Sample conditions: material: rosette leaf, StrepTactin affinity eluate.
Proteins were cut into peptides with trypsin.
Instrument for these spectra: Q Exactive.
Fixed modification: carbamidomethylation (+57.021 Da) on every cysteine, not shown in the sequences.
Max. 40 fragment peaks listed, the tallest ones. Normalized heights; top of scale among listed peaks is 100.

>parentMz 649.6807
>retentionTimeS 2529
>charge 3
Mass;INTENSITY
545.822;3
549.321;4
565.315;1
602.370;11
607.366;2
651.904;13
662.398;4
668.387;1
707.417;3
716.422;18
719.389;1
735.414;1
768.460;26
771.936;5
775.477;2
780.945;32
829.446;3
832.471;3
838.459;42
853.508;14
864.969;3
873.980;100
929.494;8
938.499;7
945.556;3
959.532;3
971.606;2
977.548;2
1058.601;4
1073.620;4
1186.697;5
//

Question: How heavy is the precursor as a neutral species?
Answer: Subtract 1.00728 from the m/z and multiply the result by 3: 1946.020 Da.

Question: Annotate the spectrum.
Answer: {"545.82": "y8++", "602.37": "y9++", "607.37": "y4", "651.90": "y10++", "707.42": "y11-H2O++", "716.42": "y11++", "719.39": "y5-NH3", "771.94": "y12-H2O++", "780.95": "y12++", "829.45": "y13-H2O++", "832.47": "y6-NH3", "838.46": "y13++", "864.97": "y14-H2O++", "873.98": "y14++", "929.49": "y15-H2O++", "938.50": "y15++", "945.56": "y7-NH3", "1073.62": "y8-NH3", "1186.70": "y9-NH3"}

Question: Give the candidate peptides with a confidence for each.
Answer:
* AEADEEVLQILELYRR, 0.99

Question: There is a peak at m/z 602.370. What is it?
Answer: Assignment for m/z 602.370: y9++, i.e. the last 9 residues (LQILELYRR), charge 2+.